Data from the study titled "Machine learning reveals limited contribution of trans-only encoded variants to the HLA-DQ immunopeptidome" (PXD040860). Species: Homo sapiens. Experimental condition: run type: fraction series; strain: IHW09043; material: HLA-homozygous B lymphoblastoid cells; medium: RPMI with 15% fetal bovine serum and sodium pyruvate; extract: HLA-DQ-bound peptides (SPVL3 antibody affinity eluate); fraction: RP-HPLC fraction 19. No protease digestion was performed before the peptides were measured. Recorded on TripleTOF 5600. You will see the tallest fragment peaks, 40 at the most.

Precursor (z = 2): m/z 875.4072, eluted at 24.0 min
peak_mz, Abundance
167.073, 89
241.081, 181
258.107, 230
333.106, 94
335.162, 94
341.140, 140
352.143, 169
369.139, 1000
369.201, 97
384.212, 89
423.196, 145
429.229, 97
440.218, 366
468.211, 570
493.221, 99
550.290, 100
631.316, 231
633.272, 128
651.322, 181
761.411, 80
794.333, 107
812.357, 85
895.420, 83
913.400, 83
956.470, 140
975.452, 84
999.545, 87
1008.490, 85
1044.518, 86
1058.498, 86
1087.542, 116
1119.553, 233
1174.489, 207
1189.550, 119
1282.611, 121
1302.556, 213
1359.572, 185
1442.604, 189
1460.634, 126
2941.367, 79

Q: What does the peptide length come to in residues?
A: 16 residues in total.

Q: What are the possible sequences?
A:
1. [Gln->pyro-Glu]-QEQVYYVGHSQGTTIG	99%

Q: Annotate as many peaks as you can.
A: 241.081 b2 | 258.107 internal EQ | 341.140 a3 | 369.139 b3 | 468.211 b4 | 794.333 b6 | 956.470 y10 | 1119.553 y11 | 1282.611 y12 | 1302.556 b11 | 1359.572 b12 | 1460.634 b13

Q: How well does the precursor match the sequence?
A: Theoretical m/z 875.4076; mass error -0.4 ppm.